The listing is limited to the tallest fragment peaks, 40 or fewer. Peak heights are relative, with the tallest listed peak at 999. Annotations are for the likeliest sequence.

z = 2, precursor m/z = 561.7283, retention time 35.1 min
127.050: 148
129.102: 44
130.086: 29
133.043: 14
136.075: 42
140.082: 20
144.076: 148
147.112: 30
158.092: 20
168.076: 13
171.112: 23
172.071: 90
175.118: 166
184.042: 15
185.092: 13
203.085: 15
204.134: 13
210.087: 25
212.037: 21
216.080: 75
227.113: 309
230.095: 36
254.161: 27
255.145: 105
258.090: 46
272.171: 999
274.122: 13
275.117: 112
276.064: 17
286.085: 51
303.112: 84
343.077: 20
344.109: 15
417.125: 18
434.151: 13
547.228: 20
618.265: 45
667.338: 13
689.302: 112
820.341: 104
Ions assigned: y1 175.118, y2 272.171, y4 547.228, y5 618.265, y6 689.302, y7 820.341, b1 172.071, b2 303.112, b3 434.151, y1-NH3 158.092, y2-H2O 254.161, y2-NH3 255.145, b2-NH3 286.085, b3-NH3 417.125, a1 144.076, a2 275.117, MA internal 203.085, MAA internal 274.122, C[Carbamidomethyl]D internal 276.064, imm. C(cam) 133.043
Putative peptide: [Carbamidomethyl]-NMMAAC[Carbamidomethyl]DPR, probability 80% / NM[Carbamidomethyl]MAAC[Carbamidomethyl]DPR, probability 5%
The site of the modification is ambiguous.
Measured neutral mass: 1121.442 Da

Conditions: Sample source (organism): Homo sapiens. The study characterises S656, a molecular glue degrader that drives CRL4-dependent degradation of cyclin K, found in a phenotypic screen of primary acute myeloid leukemia specimens. Whole-proteome mass spectrometry compared OCI-AML5 cells treated for 5 hours with 8 µM S656 or DMSO vehicle in biological triplicate. Experimental condition: strain: OCI-AML5; material: cells. The sample was digested using trypsin. Acquired on Q Exactive HF with HCD.